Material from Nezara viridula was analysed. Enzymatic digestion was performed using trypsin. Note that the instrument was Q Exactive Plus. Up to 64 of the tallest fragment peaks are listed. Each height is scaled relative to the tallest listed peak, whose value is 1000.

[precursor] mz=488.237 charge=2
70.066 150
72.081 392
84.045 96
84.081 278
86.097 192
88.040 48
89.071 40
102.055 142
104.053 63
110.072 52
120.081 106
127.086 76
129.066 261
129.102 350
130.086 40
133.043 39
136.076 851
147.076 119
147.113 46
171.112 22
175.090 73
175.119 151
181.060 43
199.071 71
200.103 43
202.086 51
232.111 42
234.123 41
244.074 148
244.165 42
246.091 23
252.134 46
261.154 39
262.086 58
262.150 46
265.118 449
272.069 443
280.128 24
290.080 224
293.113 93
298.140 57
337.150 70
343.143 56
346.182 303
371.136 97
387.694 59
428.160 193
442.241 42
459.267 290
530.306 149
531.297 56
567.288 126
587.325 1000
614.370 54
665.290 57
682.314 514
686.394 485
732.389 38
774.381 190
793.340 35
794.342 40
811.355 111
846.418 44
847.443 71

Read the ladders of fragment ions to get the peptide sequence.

Converting the precursor at m/z 488.237 (2+) to neutral mass gives 974.459 Da.

Series: y; read from: C-terminus; start: water plus a proton (19.018):
y1 175.119: +156.101 = R
y3 346.182: +171.063 = a gap, perhaps G + N
y4 459.267: +113.085 = L/I
y5 530.306: +71.039 = A
y6 587.325: +57.019 = G
y7 686.394: +99.069 = V
y8 846.418: +160.024 = C(+57.02)
Beyond the last y ion, up to the whole peptide (MH+): 129.05 = E

That gives EC(cam)VGAL<gap 171.063>R; these steps do not settle the rest. I and L are not distinguished.

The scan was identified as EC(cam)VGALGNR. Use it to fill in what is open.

GN weighs 171.064, for the gap of 171.063.
The whole peptide comes to 974.460 Da, against 974.459 measured.

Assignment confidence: 0.99
Marked peaks:
immonium V: 72.081
immonium E-H2O: 84.045
immonium L/I: 86.097
a1: 102.055
int(GA): 129.066
immonium C(cam): 133.043
int(LG): 171.112
y1: 175.119
a2: 262.086
b2-H2O: 272.069
b2: 290.080
y3: 346.182
b3-H2O: 371.136
b4-H2O: 428.160
y4-NH3: 442.241
y4: 459.267
y5: 530.306
y6: 587.325
y7: 686.394
y8: 846.418